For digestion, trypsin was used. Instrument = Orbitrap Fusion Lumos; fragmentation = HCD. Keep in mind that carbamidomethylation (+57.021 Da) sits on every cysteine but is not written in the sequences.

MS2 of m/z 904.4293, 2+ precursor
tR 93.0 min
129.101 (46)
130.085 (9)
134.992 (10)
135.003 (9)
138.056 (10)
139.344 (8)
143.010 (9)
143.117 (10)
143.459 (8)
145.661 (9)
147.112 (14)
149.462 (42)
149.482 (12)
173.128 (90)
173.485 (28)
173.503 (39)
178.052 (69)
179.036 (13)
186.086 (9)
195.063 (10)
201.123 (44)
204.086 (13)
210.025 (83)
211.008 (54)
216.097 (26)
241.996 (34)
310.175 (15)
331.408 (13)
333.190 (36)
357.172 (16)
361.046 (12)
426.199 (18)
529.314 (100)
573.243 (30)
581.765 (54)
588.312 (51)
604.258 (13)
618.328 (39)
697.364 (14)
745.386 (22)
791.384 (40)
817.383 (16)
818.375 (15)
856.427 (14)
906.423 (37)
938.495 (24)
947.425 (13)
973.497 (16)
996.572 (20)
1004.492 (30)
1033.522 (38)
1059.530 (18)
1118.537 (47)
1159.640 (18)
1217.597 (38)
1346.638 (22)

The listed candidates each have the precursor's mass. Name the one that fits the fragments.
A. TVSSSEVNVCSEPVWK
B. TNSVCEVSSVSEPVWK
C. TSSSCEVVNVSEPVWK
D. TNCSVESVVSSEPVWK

TVSSSEVNVCSEPVWK, labeled A.

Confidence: 99%
Peaks accounted for: 147.112 is y1 +K, 333.190 is y2 +W, 529.314 is y4 +PV, 745.386 is y6 +SE, 1004.492 is y8 +VC, 1118.537 is y9 +N, 1217.597 is y10 +V, 1346.638 is y11 +E, 201.123 is b2 +TV, 129.101 is y1-H2O, 130.085 is y1-NH3, 357.172 is b4-H2O, 573.243 is b6-H2O, 173.128 is a2